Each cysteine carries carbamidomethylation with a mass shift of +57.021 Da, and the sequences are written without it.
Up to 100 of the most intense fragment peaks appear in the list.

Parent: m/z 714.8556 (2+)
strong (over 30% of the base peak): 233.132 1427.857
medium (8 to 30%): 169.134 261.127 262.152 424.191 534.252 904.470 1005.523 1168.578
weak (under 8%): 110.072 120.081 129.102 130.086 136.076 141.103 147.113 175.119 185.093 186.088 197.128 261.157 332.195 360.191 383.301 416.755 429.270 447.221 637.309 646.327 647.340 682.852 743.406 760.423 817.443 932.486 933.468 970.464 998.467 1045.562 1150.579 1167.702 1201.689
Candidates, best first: {"M[+15.9949]IYTSGIISDANK": 0.99}
Modified residues: oxidation on M1; Precursor error: +0.0 ppm; Intensity explained: 42%; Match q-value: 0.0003; Protein: sphingolipid C(9)-methyltransferase (SMACR_02133, A0A8S8ZW78); Protein positions: 226-238; Neutral mass: 1427.697 Da
What each peak is: 147.113 [y1], 261.157 [y2], 332.195 [y3], 447.221 [y4], 534.252 [y5], 647.340 [y6], 760.423 [y7], 817.443 [y8], 904.470 [y9], 1005.523 [y10], 261.127 [b2], 424.191 [b3], 129.102 [y1-H2O], 130.086 [y1-NH3], 743.406 [y7-NH3], 1150.579 [y11-H2O], 197.128 [b2-CH4SO], 360.191 [b3-CH4SO], 233.132 [a2], 186.088 [internal AN], 136.076 [immonium Y]

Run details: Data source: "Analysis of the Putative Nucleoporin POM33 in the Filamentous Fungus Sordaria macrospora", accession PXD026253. The sample originates from Sordaria macrospora. Sample conditions: material: mycelium; medium: biomalt maize medium (BMM), liquid; time: 3 days growth; extract: anti-TagRFP-T pulldown, in-gel tryptic digest. Peptides were generated by digestion with trypsin. Spectrometer: Q Exactive HF. Note that fragments of known charge are reported as if singly charged.